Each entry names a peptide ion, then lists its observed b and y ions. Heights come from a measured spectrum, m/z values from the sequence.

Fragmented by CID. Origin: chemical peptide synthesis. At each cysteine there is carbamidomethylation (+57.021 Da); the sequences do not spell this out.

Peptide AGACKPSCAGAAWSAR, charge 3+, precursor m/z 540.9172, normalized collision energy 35
175.119	20	y1
200.103	50	b3
244.618	40	b5²⁺
246.156	60	y2
260.137	20	y4²⁺
295.656	40	y5²⁺
331.174	20	y6²⁺
333.188	220	y3
336.660	10	b7²⁺
359.685	40	y7²⁺
360.134	130	b4
395.204	70	y8²⁺
416.676	110	b8²⁺
452.194	130	b9²⁺
475.219	80	y9²⁺
480.705	130	b10²⁺
488.229	370	b5
516.224	310	b11²⁺
519.267	999	y4
551.742	180	b12²⁺
567.261	70	y11²⁺
585.281	30	b6
590.305	609	y5
631.309	110	y12²⁺
644.782	130	b13²⁺
661.342	180	y6
672.313	120	b7
688.298	130	b14²⁺
711.324	170	y13²⁺
718.363	529	y7
723.816	80	b15²⁺
746.843	150	y14²⁺
775.354	110	y15²⁺
789.400	100	y8
832.344	70	b8
903.381	70	b9
960.403	30	b10
1031.440	40	b11
1102.477	20	b12

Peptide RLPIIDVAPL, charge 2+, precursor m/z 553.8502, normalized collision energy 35
229.155	450	y2
300.192	70	y3
404.258	30	b7²⁺
439.777	130	b8²⁺
480.329	50	b4
488.303	80	b9²⁺
514.287	50	y5
593.413	60	b5
627.371	20	y6
708.440	20	b6
807.509	130	b7
878.546	999	b8

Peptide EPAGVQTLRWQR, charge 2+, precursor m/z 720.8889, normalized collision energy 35
489.257	30	y3
572.323	20	y9²⁺
607.841	30	y10²⁺
656.368	999	y11²⁺
952.521	20	b9
1266.659	30	b11